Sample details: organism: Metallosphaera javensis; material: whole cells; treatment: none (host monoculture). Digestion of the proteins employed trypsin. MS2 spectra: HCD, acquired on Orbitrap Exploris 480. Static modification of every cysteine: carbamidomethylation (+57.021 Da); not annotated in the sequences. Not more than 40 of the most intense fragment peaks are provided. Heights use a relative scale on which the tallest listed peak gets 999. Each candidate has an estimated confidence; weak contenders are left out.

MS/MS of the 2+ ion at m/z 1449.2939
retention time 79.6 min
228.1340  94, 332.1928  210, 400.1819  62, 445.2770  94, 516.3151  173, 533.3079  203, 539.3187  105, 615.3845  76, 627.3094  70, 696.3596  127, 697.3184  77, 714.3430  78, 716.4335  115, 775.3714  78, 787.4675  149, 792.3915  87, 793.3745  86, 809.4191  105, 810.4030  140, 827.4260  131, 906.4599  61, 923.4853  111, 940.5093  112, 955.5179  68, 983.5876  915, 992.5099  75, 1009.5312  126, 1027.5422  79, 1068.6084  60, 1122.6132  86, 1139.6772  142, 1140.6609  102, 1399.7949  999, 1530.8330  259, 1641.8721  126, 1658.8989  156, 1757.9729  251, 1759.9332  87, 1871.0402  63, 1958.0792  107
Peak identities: 332.1928 y4, 445.2770 y5 +I, 516.3151 y6 +A, 615.3845 y7 +V, 716.4335 y8 +T, 787.4675 y9 +A, 983.5876 y11 +PV, 1139.6772 y13 +GV, 1399.7949 y15 +PY, 1530.8330 y16 +M, 1658.8989 y17 +Q, 1757.9729 y18 +V, 1871.0402 y19 +I, 1958.0792 y20 +S, 228.1340 b2 +NL, 627.3094 b6, 714.3430 b7 +S, 827.4260 b8 +L, 940.5093 b9 +L, 1027.5422 b10 +S, 1641.8721 y17-NH3, 697.3184 b7-NH3, 809.4191 b8-H2O, 810.4030 b8-NH3, 923.4853 b9-NH3, 1009.5312 b10-H2O, 1122.6132 b11-H2O, 400.1819 int NGLD, 539.3187 int PVATVA
Possible sequences: {"NLNGLDSLLSIVQMPYGVPVATVAIGGAK": "very strong"}
Formula: C130H217N33O39S
Matched intensity: 83%
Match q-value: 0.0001
Residues whose order the peaks leave open: N1-L2, N3-D6, P15-Y16, G17-V18, P19-V20, G26-K29